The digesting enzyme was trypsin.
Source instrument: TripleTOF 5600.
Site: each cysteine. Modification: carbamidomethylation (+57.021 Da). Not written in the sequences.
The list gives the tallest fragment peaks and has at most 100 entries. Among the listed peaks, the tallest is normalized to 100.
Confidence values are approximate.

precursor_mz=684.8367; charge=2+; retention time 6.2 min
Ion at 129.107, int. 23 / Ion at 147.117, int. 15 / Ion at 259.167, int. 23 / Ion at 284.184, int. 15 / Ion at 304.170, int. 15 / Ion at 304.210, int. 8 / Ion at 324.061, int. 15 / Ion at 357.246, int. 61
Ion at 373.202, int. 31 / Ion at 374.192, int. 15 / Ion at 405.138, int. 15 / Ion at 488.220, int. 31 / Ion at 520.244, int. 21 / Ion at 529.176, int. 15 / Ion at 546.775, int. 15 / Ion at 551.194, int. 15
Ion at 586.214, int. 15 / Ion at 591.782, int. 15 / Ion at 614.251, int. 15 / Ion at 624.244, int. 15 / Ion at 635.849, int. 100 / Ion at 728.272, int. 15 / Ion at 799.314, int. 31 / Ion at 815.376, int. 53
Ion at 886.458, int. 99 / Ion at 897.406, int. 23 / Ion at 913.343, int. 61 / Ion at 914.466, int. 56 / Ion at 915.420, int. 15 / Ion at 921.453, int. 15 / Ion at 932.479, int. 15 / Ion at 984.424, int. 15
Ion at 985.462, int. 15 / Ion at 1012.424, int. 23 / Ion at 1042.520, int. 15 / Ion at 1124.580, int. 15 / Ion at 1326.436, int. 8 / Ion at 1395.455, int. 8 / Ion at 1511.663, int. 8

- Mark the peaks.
    357.25 y3
  586.21 b4
  728.27 b6
  799.31 b7
  913.34 b8
  1012.42 b9
  373.20 b3-H3PO4
  488.22 b4-H3PO4
  815.38 b8-H3PO4
  914.47 b9-H3PO4
  1124.58 b11-H3PO4
  984.42 a9
  635.85 prec-H3PO4^2

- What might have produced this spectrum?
  RFS[Phospho]DAAANVPIK (0.99)

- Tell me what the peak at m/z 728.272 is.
  The ion at m/z 728.272 is b6, corresponding to the first 6 residues (RFSDAA), charge 1+.

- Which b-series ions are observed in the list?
  b4, b6, b7, b8 and b9.

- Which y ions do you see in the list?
  y3.

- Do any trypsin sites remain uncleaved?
  1: after R1.